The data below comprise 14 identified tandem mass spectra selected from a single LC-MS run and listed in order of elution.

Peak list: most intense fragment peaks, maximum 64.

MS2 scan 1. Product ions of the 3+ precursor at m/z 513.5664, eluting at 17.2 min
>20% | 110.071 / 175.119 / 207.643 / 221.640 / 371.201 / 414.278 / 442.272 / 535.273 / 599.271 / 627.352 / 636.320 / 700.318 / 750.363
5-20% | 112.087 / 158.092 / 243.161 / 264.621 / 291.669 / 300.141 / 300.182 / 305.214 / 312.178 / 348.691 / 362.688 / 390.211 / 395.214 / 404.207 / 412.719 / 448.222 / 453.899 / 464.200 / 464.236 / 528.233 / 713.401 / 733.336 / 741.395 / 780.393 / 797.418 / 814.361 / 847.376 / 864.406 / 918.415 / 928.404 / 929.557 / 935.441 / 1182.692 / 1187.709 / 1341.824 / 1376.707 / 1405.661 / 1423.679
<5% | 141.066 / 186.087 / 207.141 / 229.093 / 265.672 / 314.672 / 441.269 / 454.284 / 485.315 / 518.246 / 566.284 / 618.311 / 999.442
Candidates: {"[+304.2071]-HANNTAS[+79.9663]M[+15.9949]HR": "99%"}
Calculated monoisotopic mass: 1537.6782 Da | Backbone bonds with an ion: 5 of 9 | Organism: Rattus norvegicus | Precursor neutral mass: 1537.677 Da
What each peak is:
b1^2: 221.640
b1: 442.272
b3: 627.352
y1: 175.119
H immonium: 110.071
y5-H3PO4: 599.271
b4^2: 371.201
a1: 414.278
y6-H3PO4: 700.318
y2: 312.178
b4-NH3^2: 362.688
a4: 713.401
y4-H3PO4: 528.233
intact tag: 305.214
b5-H2O^2: 412.719
y7-H3PO4: 814.361
R-NH3 immonium: 112.087
y3-CH4SO: 395.214
y8-H3PO4: 928.404
b4: 741.395
y4-H3PO4^2: 264.621
y1-NH3: 158.092
y5-H3PO4^2: 300.141
internal-AN: 186.087
a2: 485.315
y9-H3PO4: 999.442
internal-NN: 229.093

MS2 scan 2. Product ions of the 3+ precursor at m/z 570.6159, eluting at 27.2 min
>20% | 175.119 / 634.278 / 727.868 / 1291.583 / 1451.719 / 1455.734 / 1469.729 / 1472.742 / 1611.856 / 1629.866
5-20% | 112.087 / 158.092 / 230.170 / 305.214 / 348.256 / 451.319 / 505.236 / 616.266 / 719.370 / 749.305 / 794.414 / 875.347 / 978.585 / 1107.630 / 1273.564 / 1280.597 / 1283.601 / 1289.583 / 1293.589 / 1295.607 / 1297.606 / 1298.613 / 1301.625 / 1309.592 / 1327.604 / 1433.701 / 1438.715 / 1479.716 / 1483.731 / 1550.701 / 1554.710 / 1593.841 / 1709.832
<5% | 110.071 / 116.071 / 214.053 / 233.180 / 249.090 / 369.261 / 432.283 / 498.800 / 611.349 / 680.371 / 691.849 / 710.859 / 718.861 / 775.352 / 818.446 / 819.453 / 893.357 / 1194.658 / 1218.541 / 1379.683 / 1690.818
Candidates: {"[+304.2071]-K[+304.2071]GS[+79.9663]DESQDR": "99%"}
Calculated monoisotopic mass: 1708.8278 Da | Backbone bonds with an ion: 5 of 8 | Organism: Rattus norvegicus | Precursor neutral mass: 1708.826 Da
What each peak is:
y1: 175.119
y5: 634.278
parent: 1709.832
y4: 505.236
b4-H3PO4: 978.585
y8-H3PO4: 875.347
y5-H2O: 616.266
b8-H3PO4^2: 719.370
y6: 749.305
R-NH3 immonium: 112.087
b5-H3PO4: 1107.630
y1-NH3: 158.092
intact tag: 305.214
b6-H3PO4: 1194.658
b1^2: 369.261
b3-H3PO4^2: 432.283

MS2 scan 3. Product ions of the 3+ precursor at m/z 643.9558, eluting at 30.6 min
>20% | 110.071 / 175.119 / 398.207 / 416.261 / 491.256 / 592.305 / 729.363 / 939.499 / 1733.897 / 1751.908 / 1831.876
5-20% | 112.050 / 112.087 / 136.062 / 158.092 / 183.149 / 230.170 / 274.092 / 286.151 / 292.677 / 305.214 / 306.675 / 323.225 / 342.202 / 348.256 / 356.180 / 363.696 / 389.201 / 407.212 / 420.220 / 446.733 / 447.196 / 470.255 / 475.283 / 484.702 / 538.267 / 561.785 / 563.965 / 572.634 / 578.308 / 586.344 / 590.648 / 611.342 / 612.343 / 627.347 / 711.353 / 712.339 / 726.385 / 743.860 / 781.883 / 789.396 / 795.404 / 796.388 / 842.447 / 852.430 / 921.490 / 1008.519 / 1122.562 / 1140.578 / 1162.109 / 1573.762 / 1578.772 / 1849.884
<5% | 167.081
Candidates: {"[+304.2071]-S[+79.9663]THNS[+79.9663]PIHTATGSR": "85%", "[+304.2071]-ST[+79.9663]HNS[+79.9663]PIHTATGSR": "15%"}
Localization is not certain.
Calculated monoisotopic mass: 1928.8468 Da | Backbone bonds with an ion: 7 of 13 | Organism: Rattus norvegicus | Precursor neutral mass: 1928.846 Da
What each peak is (first sequence):
y7: 729.363
y9: 939.499
y6: 592.305
H immonium: 110.071
y1: 175.119
y5: 491.256
y11-H3PO4: 1122.562
y10-H3PO4: 1008.519
b4-H3PO4^2: 363.696
b5-H3PO4^2: 447.196
y8: 842.447
R-NH3 immonium: 112.087
y7-H2O^2: 356.180
y1-NH3: 158.092
b3-H3PO4: 612.343
y9^2: 470.255
b2-H3PO4: 475.283
y4: 420.220
y7-H2O: 711.353
intact tag: 305.214
b4-H3PO4: 726.385
y9-H2O: 921.490
y7-NH3: 712.339
b3-H3PO4^2: 306.675
y11-H3PO4^2: 561.785

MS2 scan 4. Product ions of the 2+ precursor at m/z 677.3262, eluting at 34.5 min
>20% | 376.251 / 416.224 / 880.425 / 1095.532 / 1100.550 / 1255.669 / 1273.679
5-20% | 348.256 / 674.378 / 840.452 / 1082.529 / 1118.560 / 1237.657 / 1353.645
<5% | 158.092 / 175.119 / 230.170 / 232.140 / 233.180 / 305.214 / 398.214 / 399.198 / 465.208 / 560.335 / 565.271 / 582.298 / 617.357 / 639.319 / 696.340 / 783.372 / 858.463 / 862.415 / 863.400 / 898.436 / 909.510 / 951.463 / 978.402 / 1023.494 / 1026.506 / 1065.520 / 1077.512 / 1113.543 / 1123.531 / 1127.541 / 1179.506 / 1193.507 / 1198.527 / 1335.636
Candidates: {"[+304.2071]-APSGGPS[+79.9663]PSGR": "98%"}
Calculated monoisotopic mass: 1352.6410 Da | Backbone bonds with an ion: 7 of 10 | Organism: Rattus norvegicus | Precursor neutral mass: 1352.638 Da
What each peak is:
y4: 416.224
y10-H3PO4: 880.425
b1: 376.251
b7-H3PO4: 840.452
b5: 674.378
a1: 348.256
parent: 1353.645
y1: 175.119
intact tag: 305.214
y6-H3PO4: 582.298
y2: 232.140
b4: 617.357
y10: 978.402
y4-NH3: 399.198
y8-H3PO4: 696.340
b3: 560.335
y9-H3PO4: 783.372
y4-H2O: 398.214
y7-H3PO4: 639.319
y1-NH3: 158.092

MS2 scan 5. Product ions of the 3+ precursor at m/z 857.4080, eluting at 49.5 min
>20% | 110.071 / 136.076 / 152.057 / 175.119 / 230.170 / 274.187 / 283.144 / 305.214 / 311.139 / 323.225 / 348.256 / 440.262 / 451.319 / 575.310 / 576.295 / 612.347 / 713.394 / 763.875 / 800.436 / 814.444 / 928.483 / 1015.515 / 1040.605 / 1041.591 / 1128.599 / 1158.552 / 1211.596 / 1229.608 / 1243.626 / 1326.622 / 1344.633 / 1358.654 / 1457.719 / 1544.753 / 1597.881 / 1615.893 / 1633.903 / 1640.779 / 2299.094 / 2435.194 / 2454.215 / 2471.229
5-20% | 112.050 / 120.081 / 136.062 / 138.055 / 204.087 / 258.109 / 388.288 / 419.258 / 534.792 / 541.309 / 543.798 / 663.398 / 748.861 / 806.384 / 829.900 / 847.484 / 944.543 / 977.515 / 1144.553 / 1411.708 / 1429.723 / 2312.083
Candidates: {"[+304.2071]-EAGLSQSHDDLSNTTATPS[+79.9663]VR": "95%"}
Calculated monoisotopic mass: 2569.1982 Da | Backbone bonds with an ion: 8 of 20 | Organism: Rattus norvegicus | Precursor neutral mass: 2569.202 Da
What each peak is:
y4-H3PO4: 440.262
y10-H3PO4: 1015.515
b10: 1344.633
b10-H2O: 1326.622
y9-H3PO4: 928.483
y1: 175.119
y7-H3PO4: 713.394
H immonium: 110.071
y12-H3PO4: 1243.626
b9: 1229.608
y13-H3PO4: 1358.654
y11-H3PO4: 1128.599
y8-H3PO4: 814.444
b9-H2O: 1211.596
y6-H3PO4: 612.347
b13-H2O: 1640.779
y5-H2O^2: 311.139
b12: 1544.753
intact tag: 305.214
b11: 1457.719
b12-H2O^2: 763.875
y2: 274.187
a11: 1429.723
y5-H3PO4: 541.309
b13^2: 829.900
b7: 977.515

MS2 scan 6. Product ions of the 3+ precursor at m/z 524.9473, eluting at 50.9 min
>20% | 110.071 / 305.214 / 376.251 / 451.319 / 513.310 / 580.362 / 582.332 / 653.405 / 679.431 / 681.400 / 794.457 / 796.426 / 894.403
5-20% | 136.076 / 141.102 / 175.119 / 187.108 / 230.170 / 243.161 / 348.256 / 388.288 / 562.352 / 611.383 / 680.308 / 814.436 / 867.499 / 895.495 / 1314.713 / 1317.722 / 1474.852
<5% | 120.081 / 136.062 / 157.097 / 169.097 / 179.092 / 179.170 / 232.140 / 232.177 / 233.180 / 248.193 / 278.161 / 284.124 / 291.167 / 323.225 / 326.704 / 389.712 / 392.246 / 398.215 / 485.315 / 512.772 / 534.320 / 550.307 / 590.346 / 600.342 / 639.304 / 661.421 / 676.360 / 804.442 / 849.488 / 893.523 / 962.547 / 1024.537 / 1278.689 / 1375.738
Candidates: {"[+304.2071]-AHS[+79.9663]VDVEK[+304.2071]": "99%"}
Calculated monoisotopic mass: 1571.8206 Da | Backbone bonds with an ion: 7 of 7 | Organism: Rattus norvegicus | Precursor neutral mass: 1571.820 Da
What each peak is:
b5-H3PO4: 796.426
b3-H3PO4: 582.332
y1: 451.319
y2: 580.362
b1: 376.251
H immonium: 110.071
b2: 513.310
b5: 894.403
y4: 794.457
b4-H3PO4: 681.400
intact tag: 305.214
y3: 679.431
a1: 348.256
b3: 680.308
y2-H2O: 562.352
b6-H3PO4: 895.495
y7-H3PO4^2: 550.307
y3-H2O: 661.421
y6-H3PO4: 962.547
a2: 485.315
b7-H3PO4: 1024.537
b7-H3PO4^2: 512.772
y5: 893.523

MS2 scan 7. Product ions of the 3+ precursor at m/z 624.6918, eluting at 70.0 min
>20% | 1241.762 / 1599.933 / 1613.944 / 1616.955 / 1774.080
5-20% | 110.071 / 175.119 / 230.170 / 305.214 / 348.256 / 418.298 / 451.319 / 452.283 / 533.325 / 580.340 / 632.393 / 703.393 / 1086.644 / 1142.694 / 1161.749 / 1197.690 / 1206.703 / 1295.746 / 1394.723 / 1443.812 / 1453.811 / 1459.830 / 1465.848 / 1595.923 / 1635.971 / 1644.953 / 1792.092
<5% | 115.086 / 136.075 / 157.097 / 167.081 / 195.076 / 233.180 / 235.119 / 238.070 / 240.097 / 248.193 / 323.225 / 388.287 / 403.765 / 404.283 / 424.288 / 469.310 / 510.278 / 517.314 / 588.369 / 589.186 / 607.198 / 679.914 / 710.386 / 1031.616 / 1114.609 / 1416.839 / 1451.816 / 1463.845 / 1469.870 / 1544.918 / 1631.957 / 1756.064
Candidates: {"[+304.2071]-LDVPK[+304.2071]QS[+79.9663]IQR": "90%"}
Calculated monoisotopic mass: 1871.0527 Da | Backbone bonds with an ion: 5 of 9 | Organism: Rattus norvegicus | Precursor neutral mass: 1871.054 Da
What each peak is:
y8-H3PO4: 1241.762
b2: 533.325
y7-H3PO4: 1142.694
y1: 175.119
intact tag: 305.214
b3: 632.393
b5: 1161.749
b1: 418.298
b7-H3PO4^2: 679.914

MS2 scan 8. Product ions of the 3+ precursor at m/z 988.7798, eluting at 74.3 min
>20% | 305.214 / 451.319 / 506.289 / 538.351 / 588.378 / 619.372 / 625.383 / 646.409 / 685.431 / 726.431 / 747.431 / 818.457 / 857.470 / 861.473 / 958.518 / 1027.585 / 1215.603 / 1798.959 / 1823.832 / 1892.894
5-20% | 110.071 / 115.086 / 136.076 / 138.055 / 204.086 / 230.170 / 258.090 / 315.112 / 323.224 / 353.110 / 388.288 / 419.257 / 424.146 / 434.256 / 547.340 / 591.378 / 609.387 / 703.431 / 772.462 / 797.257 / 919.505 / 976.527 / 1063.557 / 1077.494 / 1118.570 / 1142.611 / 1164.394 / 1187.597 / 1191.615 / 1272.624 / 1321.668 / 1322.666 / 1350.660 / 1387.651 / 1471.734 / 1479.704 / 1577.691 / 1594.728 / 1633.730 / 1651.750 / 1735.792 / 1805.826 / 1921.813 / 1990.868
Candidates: {"[+304.2071]-NSIQNQES[+79.9663]YEDGPC[+57.0215]TMTSSK[+304.2071]": "99%"}
Calculated monoisotopic mass: 2963.3175 Da | Backbone bonds with an ion: 15 of 19 | Organism: Rattus norvegicus | Precursor neutral mass: 2963.318 Da
What each peak is:
y4: 726.431
y1: 451.319
y3: 625.383
b4: 747.431
y2: 538.351
b3: 619.372
y5: 857.470
y6: 958.518
b5: 861.473
b2: 506.289
y8: 1215.603
intact tag: 305.214
b10-H3PO4: 1479.704
b11-H3PO4: 1594.728
b7: 1118.570
b9-H3PO4: 1350.660
b8-H3PO4: 1187.597
b1: 419.257
y9: 1272.624
b12-H3PO4: 1651.750
a3: 591.378
internal-PC[+57.0215]: 258.090
Y immonium: 136.076
y10: 1387.651
b10: 1577.691
internal-GPC[+57.0215]: 315.112

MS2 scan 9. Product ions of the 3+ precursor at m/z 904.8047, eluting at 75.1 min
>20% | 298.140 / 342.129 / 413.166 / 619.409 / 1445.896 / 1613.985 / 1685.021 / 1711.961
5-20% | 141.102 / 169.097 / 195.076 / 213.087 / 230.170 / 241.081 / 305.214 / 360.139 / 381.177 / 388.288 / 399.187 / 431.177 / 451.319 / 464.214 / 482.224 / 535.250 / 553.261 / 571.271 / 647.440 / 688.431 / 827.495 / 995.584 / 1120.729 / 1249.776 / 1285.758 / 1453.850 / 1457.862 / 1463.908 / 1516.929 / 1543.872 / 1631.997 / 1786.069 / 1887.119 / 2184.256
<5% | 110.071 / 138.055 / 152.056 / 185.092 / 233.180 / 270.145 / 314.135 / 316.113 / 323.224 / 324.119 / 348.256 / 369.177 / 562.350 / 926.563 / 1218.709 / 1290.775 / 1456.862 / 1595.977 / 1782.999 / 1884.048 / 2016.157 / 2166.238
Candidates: {"[+42.0106]-SETAPAETTAPAPVEK[+304.2071]S[+79.9663]PAK[+304.2071]": "99%"}
Calculated monoisotopic mass: 2711.3916 Da | Backbone bonds with an ion: 9 of 19 | Organism: Rattus norvegicus | Precursor neutral mass: 2711.392 Da
What each peak is:
y10-H3PO4: 1613.985
b3-H2O: 342.129
y8-H3PO4: 1445.896
y10: 1711.961
b4-H2O: 413.166
internal-PAE: 298.140
y3: 619.409
y11-H3PO4: 1685.021
y1: 451.319
y8: 1543.872
internal-AP: 169.097
y16-H3PO4: 2184.256
internal-ETAP: 399.187
y13-H3PO4: 1887.119
y6-H3PO4: 1249.776
b3: 360.139
b2-H2O: 241.081
y12-H3PO4: 1786.069
internal-AP-CO: 141.102
y5-H3PO4: 1120.729
intact tag: 305.214
b4: 431.177
y9-H3PO4: 1516.929
y4-H3PO4: 688.431
internal-PAETTA: 571.271
y5: 1218.709
y11: 1782.999
internal-TAP: 270.145
internal-PAPVEK[+304.2071]: 926.563
y12: 1884.048
internal-EK[+304.2071]: 562.350
y14-H3PO4: 2016.157
internal-APAE: 369.177

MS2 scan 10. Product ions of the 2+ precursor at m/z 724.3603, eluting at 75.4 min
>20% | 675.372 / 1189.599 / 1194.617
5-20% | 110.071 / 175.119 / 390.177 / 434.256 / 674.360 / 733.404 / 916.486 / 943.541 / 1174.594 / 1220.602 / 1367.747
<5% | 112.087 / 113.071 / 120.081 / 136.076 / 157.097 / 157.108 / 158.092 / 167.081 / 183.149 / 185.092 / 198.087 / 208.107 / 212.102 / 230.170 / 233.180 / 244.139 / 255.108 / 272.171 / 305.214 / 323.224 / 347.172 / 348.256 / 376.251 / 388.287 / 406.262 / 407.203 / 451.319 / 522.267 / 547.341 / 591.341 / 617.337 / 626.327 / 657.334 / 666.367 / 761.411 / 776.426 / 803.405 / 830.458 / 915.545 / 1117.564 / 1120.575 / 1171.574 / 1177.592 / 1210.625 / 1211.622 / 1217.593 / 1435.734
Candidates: {"[+304.2071]-ELEGPIYS[+79.9663]R": "99%"}
Calculated monoisotopic mass: 1446.7081 Da | Backbone bonds with an ion: 6 of 8 | Precursor neutral mass: 1446.706 Da
What each peak is:
parent-H3PO4^2: 675.372
y6-H3PO4: 674.360
y8-H3PO4: 916.486
b4: 733.404
b6: 943.541
b1: 434.256
y1: 175.119
intact tag: 305.214
Y immonium: 136.076
b2: 547.341
y7-H3PO4: 803.405
a6: 915.545
a1: 406.262
y3-H3PO4: 407.203
y2-H3PO4: 244.139
R-NH3 immonium: 112.087
y5-H3PO4: 617.337
b5: 830.458
y1-NH3: 158.092
y1-H2O: 157.108

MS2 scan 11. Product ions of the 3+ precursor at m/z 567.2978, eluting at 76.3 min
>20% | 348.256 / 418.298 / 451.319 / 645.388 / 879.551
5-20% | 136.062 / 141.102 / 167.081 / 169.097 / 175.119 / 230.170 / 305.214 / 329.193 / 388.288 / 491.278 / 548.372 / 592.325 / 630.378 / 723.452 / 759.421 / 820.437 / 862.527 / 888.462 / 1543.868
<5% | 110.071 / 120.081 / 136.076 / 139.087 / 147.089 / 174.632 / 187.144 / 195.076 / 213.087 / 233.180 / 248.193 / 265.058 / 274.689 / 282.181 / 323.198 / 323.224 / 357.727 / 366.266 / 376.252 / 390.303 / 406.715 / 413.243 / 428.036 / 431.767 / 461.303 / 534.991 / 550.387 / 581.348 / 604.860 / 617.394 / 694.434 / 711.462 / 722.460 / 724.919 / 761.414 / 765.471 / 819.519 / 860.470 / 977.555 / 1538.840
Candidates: {"[+304.2071]-LPDEEPS[+79.9663]PK[+304.2071]": "99%"}
Calculated monoisotopic mass: 1698.8727 Da | Backbone bonds with an ion: 6 of 8 | Precursor neutral mass: 1698.872 Da
What each peak is:
y1: 451.319
b1: 418.298
y2: 548.372
intact tag: 305.214
b4: 759.421
b5: 888.462
b3: 630.378
a1: 390.303
a5: 860.470
y4^2: 406.715
y2^2: 274.689
y3-H3PO4: 617.394
y4-H3PO4^2: 357.727

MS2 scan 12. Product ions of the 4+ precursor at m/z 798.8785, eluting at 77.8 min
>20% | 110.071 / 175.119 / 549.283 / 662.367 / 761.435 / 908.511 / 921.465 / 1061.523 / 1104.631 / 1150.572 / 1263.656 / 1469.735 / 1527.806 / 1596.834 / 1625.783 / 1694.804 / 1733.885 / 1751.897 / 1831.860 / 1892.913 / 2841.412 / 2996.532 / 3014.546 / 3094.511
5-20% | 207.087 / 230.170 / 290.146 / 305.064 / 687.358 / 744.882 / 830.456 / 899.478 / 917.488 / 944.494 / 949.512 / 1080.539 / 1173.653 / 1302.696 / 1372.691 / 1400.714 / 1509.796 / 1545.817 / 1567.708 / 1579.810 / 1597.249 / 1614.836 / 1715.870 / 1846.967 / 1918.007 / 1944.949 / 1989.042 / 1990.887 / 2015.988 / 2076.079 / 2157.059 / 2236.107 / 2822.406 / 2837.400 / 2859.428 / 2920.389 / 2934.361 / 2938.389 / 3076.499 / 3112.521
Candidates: {"[+304.2071]-EDLVC[+57.0215]SAALHS[+79.9663]PQES[+79.9663]PVGK[+304.2071]EDR": "99%"}
Calculated monoisotopic mass: 3191.4857 Da | Backbone bonds with an ion: 12 of 21 | Organism: Rattus norvegicus | Precursor neutral mass: 3191.485 Da
What each peak is:
y11-H3PO4: 1527.806
y7: 1104.631
b4: 761.435
b3: 662.367
b8: 1150.572
H immonium: 110.071
b11-H3PO4: 1469.735
b2: 549.283
b9: 1263.656
y13-H3PO4: 1831.860
y1: 175.119
b5: 921.465
b7-H2O: 1061.523
y11: 1625.783
y5: 908.511
y12-H3PO4: 1694.804
y8-H3PO4: 1173.653
b10: 1400.714
b15-H3PO4: 1990.887
y9-H3PO4: 1302.696
y15-H3PO4: 2015.988
y14-H3PO4: 1944.949
y2: 290.146
b21-H3PO4: 2920.389
b11: 1567.708
internal-HS[+79.9663]: 305.064

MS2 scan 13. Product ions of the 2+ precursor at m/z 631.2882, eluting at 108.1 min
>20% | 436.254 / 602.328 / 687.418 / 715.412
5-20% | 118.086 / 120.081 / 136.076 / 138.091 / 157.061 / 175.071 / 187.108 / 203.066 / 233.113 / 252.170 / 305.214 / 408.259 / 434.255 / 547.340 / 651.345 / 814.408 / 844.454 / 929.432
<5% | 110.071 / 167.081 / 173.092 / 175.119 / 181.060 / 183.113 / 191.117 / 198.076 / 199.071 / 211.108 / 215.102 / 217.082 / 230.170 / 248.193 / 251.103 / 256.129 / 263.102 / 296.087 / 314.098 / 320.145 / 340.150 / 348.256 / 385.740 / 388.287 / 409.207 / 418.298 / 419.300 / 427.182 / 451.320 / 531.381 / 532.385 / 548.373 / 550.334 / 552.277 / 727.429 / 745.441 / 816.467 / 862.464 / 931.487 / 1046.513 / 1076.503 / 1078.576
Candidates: {"[+304.2071]-MPS[+79.9663]IESDV": "98%"}
Calculated monoisotopic mass: 1260.5634 Da | Backbone bonds with an ion: 4 of 7 | Organism: Rattus norvegicus | Precursor neutral mass: 1260.562 Da
What each peak is:
b1: 436.254
b4-H3PO4: 715.412
b3-H3PO4: 602.328
b5-H3PO4: 844.454
a1: 408.259
y2: 233.113
intact tag: 305.214
y1: 118.086
b7-H3PO4: 1046.513
y2-H2O: 215.102
b6-H3PO4: 931.487
y3: 320.145

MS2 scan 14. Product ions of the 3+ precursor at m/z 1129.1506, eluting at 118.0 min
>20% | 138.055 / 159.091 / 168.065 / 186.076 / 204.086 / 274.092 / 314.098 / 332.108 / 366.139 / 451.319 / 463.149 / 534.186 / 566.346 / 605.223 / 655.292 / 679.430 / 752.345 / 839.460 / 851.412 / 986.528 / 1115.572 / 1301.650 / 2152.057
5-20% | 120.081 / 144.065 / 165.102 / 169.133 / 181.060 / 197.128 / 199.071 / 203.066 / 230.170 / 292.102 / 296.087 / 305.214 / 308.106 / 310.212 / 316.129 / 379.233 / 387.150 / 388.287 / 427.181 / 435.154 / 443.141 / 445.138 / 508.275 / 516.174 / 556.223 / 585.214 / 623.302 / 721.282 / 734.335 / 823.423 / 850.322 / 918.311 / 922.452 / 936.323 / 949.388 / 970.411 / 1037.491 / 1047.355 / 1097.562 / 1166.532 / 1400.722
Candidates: {"[+42.0106]-SSDMAADDTEAPVLS[+79.9663]EDEVWEFC[+57.0215]LDK[+304.2071]": "95%"}
Calculated monoisotopic mass: 3384.4263 Da | Backbone bonds with an ion: 13 of 25 | Precursor neutral mass: 3384.430 Da
What each peak is:
y5: 986.528
b3: 332.108
y2: 566.346
y1: 451.319
y4: 839.460
y7: 1301.650
b4: 463.149
b5: 534.186
y3: 679.430
y6: 1115.572
b3-H2O: 314.098
y15-H3PO4: 2152.057
b6: 605.223
W immonium: 159.091
internal-WE: 316.129
internal-PV: 197.128
y8: 1400.722
internal-PV-CO: 169.133
a4: 435.154
internal-SD: 203.066
b9: 936.323
internal-PVLS[+79.9663]ED: 721.282
y6-H2O: 1097.562
intact tag: 305.214
F immonium: 120.081
b4-H2O: 445.138
b5-H2O: 516.174
internal-FC[+57.0215]: 308.106
internal-PVL: 310.212
b2-H2O: 199.071
b9-H2O: 918.311
b10-H2O: 1047.355

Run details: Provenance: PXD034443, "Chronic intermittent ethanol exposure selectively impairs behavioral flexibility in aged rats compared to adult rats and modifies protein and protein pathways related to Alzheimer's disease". Sampled organism(s): Rattus norvegicus. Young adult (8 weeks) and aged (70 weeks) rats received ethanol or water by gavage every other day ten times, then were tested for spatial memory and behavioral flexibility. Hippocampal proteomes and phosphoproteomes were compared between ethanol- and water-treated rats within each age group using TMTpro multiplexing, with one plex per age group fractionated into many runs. The sample: material: hippocampus; time: aged (70 weeks old at start); extract: phosphopeptide enrichment; tmt mix: ethanol gavage and water gavage rats; fraction: 4. The peptides come from proteins digested with trypsin. Measurements were performed with Q Exactive HF as the instrument.